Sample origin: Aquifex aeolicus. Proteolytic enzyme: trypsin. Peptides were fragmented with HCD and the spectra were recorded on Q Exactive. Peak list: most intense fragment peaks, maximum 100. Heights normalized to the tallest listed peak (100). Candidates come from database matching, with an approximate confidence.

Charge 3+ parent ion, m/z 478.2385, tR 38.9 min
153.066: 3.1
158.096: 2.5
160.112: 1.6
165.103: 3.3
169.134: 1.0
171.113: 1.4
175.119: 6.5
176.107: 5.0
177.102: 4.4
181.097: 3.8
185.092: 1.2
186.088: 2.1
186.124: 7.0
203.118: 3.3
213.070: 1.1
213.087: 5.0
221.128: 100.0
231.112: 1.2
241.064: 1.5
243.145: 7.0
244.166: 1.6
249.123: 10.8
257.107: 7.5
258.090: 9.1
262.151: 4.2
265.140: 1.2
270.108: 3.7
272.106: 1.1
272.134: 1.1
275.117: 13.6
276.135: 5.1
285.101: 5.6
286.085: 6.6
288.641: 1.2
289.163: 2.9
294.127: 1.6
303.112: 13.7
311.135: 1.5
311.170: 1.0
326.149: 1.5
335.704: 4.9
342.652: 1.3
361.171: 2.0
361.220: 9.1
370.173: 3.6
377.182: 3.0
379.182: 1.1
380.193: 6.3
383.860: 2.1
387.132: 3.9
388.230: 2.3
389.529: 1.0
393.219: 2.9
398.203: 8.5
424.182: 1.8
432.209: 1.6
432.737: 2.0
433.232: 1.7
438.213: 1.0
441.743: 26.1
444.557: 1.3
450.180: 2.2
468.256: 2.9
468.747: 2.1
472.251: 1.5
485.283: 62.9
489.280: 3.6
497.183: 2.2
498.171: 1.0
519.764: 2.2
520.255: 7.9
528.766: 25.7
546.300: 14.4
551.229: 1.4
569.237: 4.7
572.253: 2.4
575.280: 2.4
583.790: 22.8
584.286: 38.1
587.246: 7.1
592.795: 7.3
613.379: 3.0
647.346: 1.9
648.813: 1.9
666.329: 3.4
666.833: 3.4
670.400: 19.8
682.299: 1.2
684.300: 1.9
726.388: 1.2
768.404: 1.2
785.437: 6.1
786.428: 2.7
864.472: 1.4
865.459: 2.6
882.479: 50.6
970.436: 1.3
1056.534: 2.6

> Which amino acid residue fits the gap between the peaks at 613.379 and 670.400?
Here the gap is 57.021, a match for glycine (G) with its residue mass of 57.021.

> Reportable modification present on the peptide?
Yes. Modification entry: propionamide on C4.

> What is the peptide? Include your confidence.
TFQC[Propionamide]PDGKPVNR - 0.90

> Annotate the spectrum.
a2: 221.128
y4: 485.283
y8: 882.479
y10-NH3++: 584.286
y8++: 441.743
y9++: 528.766
y10-H2O++: 583.790
y6: 670.400
QC[Propionamide] internal: 303.112
QC[Propionamide]-CO internal: 275.117
b2: 249.123
PDGK internal: 398.203
y9-NH3++: 520.255
y10++: 592.795
y4++: 243.145
GK internal: 186.124
y1: 175.119
FQ internal: 276.135
PD internal: 213.087
y6++: 335.704
C[Propionamide]PD internal: 387.132
PDG internal: 270.108
y11++ iso1: 666.833
y11++: 666.329
b3: 377.182
y5: 613.379
y7++: 393.219
y4-NH3: 468.256
y2: 289.163
y9: 1056.534
y8-NH3: 865.459
y3: 388.230
FQC[Propionamide] internal: 450.180
y9-H2O++: 519.764
y8-H2O++: 432.737
y8-NH3++: 433.232
y8-H2O: 864.472
b4: 551.229
y11+++: 444.557
PD-CO internal: 185.092
b2-H2O: 231.112
y7-NH3: 768.404
y2-NH3: 272.134
C[Propionamide]P internal: 272.106
PVN internal: 311.170